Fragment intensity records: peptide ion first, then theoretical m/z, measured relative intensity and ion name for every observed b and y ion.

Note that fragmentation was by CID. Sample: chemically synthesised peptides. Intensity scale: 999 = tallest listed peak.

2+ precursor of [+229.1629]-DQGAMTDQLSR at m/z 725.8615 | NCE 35
262.1510 ... 20 y2+; 345.1971 ... 240 b1+; 375.2350 ... 20 y3+; 425.7080 ... 10 y7++; 473.2557 ... 90 b2+; 503.2936 ... 799 y4+; 530.2772 ... 90 b3+; 601.3143 ... 240 b4+; 618.3206 ... 30 y5+; 719.3682 ... 30 y6+;
732.3548 ... 120 b5+; 833.4025 ... 90 b6+; 850.4088 ... 90 y7+; 921.4459 ... 50 y8+; 948.4294 ... 999 b7+; 978.4673 ... 140 y9+; 1076.4880 ... 130 b8+; 1106.5259 ... 190 y10+; 1189.5720 ... 70 b9+; 1276.6041 ... 60 b10+

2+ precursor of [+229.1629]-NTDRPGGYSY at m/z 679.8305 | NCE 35
269.1132 ... 50 y2+; 344.2131 ... 100 b1+; 432.1765 ... 10 y3+; 435.7352 ... 20 b6++; 445.2608 ... 70 b2+; 464.2459 ... 40 b7++; 546.2195 ... 110 y5+; 560.2878 ... 999 b3+; 589.2936 ... 270 b9++; 643.2722 ... 290 y6+;
716.3889 ... 160 b4+; 799.3734 ... 949 y7+; 914.4003 ... 70 y8+; 927.4846 ... 20 b7+; 1015.4479 ... 150 y9+; 1090.5479 ... 20 b8+; 1177.5800 ... 10 b9+

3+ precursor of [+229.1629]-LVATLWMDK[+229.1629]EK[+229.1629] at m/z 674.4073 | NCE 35
343.2543 ... 149 b1+; 376.2757 ... 149 y1+; 431.7917 ... 999 y3++; 442.3227 ... 128 b2+; 489.3052 ... 74 y4++; 505.3183 ... 74 y2+; 513.3598 ... 85 b3+; 554.8254 ... 117 y5++; 614.4075 ... 96 b4+; 647.8651 ... 149 y6++;
704.4072 ... 117 y7++; 727.4915 ... 138 b5+; 754.9310 ... 149 y8++; 758.9517 ... 85 b9++; 790.4495 ... 330 y9++; 823.4730 ... 181 b10++; 839.9838 ... 478 y10++; 862.5762 ... 74 y3+; 913.5709 ... 64 b6+; 977.6031 ... 64 y4+;
1044.6113 ... 32 b7+; 1108.6437 ... 53 y5+; 1159.6383 ... 223 b8+; 1294.7230 ... 32 y6+

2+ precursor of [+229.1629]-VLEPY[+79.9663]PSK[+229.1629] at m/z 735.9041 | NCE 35
329.2386 ... 110 b1+; 376.2757 ... 60 y1+; 442.3227 ... 170 b2+; 450.7251 ... 40 y5++; 560.3605 ... 110 y3+; 571.3653 ... 999 b3+; 571.7885 ... 190 y7++; 668.4180 ... 10 b4+; 803.3902 ... 50 y4+; 900.4429 ... 929 y5+;
911.4477 ... 30 b5+; 1142.5696 ... 90 y7+

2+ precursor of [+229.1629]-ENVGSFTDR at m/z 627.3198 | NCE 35
290.1459 ... 10 y2+; 359.2128 ... 120 b1+; 391.1936 ... 10 y3+; 473.2557 ... 200 b2+; 538.2620 ... 40 y4+; 572.3242 ... 180 b3+; 682.3155 ... 220 y6+; 716.3776 ... 200 b5+; 781.3839 ... 130 y7+; 863.4460 ... 240 b6+;
895.4268 ... 290 y8+; 964.4937 ... 130 b7+; 1079.5206 ... 999 b8+

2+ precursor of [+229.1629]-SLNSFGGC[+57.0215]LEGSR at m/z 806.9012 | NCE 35
262.1510 ... 10 y2+; 317.2022 ... 440 b1+; 319.1725 ... 569 y3+; 418.1900 ... 50 y8++; 430.2863 ... 290 b2+; 448.2150 ... 70 y4+; 535.2402 ... 20 y10++; 544.3292 ... 559 b3+; 561.2991 ... 60 y5+; 592.2617 ... 20 y11++;
631.3613 ... 380 b4+; 721.3298 ... 90 y6+; 778.3512 ... 769 y7+; 835.4511 ... 799 b6+; 892.4726 ... 300 b7+; 982.4411 ... 559 y9+; 1052.5033 ... 400 b8+; 1069.4731 ... 969 y10+; 1165.5873 ... 270 b9+; 1183.5160 ... 589 y11+;
1294.6299 ... 999 b10+; 1296.6001 ... 440 y12+; 1351.6514 ... 70 b11+; 1438.6833 ... 200 b12+

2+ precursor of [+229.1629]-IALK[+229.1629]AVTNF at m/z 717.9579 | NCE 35
280.1292 ... 10 y2+; 343.2543 ... 160 b1+; 381.1768 ... 10 y3+; 414.2914 ... 130 b2+; 442.8203 ... 270 b4++; 478.3389 ... 569 b5++; 527.8730 ... 999 b6++; 578.3969 ... 509 b7++; 635.4184 ... 549 b8++; 884.6334 ... 60 b4+;
908.5403 ... 140 y6+; 955.6705 ... 60 b5+; 1021.6243 ... 110 y7+; 1054.7389 ... 90 b6+; 1092.6615 ... 300 y8+; 1155.7865 ... 20 b7+

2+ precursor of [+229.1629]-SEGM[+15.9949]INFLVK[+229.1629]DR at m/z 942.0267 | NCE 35
317.2022 ... 74 b1+; 446.2448 ... 296 b2+; 503.2663 ... 74 b3+; 647.4038 ... 259 y3+; 650.3017 ... 111 b4+; 690.8972 ... 74 y9++; 719.4079 ... 222 y10++; 746.4722 ... 222 y4+; 763.3857 ... 148 b5+; 783.9292 ... 37 y11++;
797.4574 ... 148 b10++; 854.9708 ... 925 b11++; 859.5563 ... 185 y5+; 877.4287 ... 370 b6+; 1006.6247 ... 111 y6+; 1024.4971 ... 111 b7+; 1120.6676 ... 185 y7+; 1137.5812 ... 111 b8+; 1233.7517 ... 222 y8+; 1236.6495 ... 111 b9+;
1437.8086 ... 148 y10+; 1566.8511 ... 37 y11+; 1708.9344 ... 999 b11+